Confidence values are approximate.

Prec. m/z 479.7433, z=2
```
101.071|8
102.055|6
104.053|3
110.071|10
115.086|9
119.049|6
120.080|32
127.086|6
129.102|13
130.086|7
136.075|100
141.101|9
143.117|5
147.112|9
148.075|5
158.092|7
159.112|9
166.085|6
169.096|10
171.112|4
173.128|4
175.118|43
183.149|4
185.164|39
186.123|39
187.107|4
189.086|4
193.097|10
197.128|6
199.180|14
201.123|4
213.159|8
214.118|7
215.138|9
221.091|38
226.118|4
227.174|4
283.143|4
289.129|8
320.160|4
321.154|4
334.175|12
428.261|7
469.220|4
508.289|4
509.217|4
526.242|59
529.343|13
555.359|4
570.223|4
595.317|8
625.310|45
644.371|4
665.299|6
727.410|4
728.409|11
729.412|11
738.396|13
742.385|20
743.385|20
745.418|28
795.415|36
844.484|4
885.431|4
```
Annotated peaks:
y(1) 175.118
y(3) 469.220
y(4) 526.242
y(5) 625.310
y(6) 738.396
y(7) 795.415
b(2) 221.091
b(3) 334.175
y(1)-NH3 158.092
y(2)-NH3 289.129
y(4)-NH3 509.217
a(2) 193.097
internal-GL-CO 143.117
internal-GL 171.112
internal-LV-CO 185.164
internal-LV 213.159
internal-VGY 320.160
immonium M 104.053
immonium Y 136.075
Match: YGLVGYMR (99%)
Modified residues: none; Mass error: -2.3 ppm; Explained intensity: 52%; Bond coverage: 6 of 7; Precursor neutral mass: 957.472 Da; Residues the ladder does not order: Y6-M7

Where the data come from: In terms of species, the sample is from Homo sapiens. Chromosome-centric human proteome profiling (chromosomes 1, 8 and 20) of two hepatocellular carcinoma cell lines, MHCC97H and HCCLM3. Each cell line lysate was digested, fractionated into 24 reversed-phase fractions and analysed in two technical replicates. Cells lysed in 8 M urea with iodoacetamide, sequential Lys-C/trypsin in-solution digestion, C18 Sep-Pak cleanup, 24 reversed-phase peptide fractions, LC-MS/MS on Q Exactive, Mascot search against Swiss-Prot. The sample: run type: fraction series; strain: HCCLM3; material: cells; health: hepatocellular carcinoma; method: Q Exactive, data-dependent LC-MS/MS. For these spectra the fragmentation method was HCD.